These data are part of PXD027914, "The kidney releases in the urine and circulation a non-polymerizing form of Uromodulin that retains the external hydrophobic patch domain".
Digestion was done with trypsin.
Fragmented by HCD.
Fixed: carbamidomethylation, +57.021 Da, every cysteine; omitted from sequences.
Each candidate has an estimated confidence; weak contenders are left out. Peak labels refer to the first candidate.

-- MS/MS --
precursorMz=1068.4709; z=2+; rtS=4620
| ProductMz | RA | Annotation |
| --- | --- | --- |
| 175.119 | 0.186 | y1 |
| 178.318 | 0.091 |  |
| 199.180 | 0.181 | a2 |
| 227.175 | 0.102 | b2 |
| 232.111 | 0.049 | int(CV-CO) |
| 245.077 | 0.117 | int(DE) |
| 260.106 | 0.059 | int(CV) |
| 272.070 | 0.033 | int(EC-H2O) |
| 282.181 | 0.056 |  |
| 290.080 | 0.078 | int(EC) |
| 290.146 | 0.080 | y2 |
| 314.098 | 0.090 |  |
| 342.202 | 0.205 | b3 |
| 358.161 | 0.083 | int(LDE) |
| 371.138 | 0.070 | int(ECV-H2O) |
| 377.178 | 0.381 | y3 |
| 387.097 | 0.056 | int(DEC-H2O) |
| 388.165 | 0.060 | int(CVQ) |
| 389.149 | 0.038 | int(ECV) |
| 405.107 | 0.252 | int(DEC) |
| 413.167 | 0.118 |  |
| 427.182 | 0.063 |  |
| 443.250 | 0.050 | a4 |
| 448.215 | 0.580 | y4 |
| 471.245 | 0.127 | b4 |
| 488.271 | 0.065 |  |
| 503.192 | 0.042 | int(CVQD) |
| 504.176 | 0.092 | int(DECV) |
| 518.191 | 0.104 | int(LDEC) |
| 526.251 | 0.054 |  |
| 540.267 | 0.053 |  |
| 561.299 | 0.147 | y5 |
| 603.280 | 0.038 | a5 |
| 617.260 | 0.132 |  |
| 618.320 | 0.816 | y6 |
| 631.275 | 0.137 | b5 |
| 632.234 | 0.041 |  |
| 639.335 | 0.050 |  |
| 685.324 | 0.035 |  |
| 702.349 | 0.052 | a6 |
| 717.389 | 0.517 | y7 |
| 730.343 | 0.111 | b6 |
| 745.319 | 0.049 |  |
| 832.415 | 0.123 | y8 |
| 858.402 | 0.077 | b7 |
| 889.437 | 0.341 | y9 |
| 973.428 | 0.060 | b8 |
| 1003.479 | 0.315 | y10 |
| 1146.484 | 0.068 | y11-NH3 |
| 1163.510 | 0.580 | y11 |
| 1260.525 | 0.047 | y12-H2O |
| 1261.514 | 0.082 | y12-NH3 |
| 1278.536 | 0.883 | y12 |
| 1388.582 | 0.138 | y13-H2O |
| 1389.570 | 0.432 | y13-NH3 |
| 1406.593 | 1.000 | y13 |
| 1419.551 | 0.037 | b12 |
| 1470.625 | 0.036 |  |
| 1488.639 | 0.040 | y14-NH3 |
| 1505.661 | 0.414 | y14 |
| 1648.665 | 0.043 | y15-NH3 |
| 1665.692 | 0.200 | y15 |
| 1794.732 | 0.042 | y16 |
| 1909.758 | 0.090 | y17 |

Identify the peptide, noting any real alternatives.
LLDECVQDCNGDVGLASDR
Confidence: confident